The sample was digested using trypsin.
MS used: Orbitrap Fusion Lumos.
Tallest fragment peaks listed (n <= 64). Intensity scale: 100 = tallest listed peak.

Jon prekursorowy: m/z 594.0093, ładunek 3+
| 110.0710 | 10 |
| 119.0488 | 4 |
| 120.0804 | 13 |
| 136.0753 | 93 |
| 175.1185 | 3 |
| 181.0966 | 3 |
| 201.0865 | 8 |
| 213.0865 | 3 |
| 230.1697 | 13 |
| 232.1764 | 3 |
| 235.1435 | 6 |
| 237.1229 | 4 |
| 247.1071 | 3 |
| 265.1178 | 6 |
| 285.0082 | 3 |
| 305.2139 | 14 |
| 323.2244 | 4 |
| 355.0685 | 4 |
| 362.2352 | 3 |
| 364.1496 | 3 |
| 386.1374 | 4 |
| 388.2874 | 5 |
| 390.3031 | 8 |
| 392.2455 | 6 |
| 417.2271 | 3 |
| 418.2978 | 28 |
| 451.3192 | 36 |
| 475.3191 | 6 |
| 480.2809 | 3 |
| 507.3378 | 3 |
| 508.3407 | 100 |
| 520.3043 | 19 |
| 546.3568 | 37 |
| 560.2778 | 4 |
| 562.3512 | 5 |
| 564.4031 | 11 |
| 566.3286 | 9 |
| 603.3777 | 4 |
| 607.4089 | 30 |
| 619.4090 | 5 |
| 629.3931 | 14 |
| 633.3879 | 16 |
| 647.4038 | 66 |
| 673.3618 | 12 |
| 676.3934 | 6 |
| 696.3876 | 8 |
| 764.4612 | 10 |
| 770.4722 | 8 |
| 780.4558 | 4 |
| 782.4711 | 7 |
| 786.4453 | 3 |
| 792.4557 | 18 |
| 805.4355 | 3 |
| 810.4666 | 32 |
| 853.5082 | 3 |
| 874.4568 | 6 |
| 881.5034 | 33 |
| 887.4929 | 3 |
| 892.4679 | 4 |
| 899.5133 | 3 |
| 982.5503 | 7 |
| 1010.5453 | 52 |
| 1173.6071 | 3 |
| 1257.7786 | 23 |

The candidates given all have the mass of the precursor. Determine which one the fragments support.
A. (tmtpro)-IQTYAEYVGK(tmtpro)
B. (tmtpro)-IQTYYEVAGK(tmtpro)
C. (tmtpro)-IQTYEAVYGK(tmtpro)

(tmtpro)-IQTYAEYVGK(tmtpro), listed as A.

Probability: 99%
Ions assigned: y1 = 451.3192 | y2 = 508.3407 | y3 = 607.4089 | y4 = 770.4722 | y5 = 899.5133 | b1 = 418.2978 | b2 = 546.3568 | b3 = 647.4038 | b4 = 810.4666 | b5 = 881.5034 | b6 = 1010.5453 | b7 = 1173.6071 | b3-H2O = 629.3931 | b4-H2O = 792.4557 | a1 = 390.3031 | a3 = 619.4090 | a4 = 782.4711 | a5 = 853.5082 | a6 = 982.5503 | AE internal = 201.0865 | TY-CO internal = 237.1229 | TY-H2O internal = 247.1071 | TY internal = 265.1178 | YAE internal = 364.1496 | immonium Y = 136.0753 | tag ion = 305.2139
Probably mixed in: (tmtpro)-GLSNESVNLLK(tmtpro) (3+, m/z 594.69): b2 = 475.3191 | b3 = 562.3512 | y2 = 564.4031 | b4 = 676.3934 | b5 = 805.4355 | b6 = 892.4679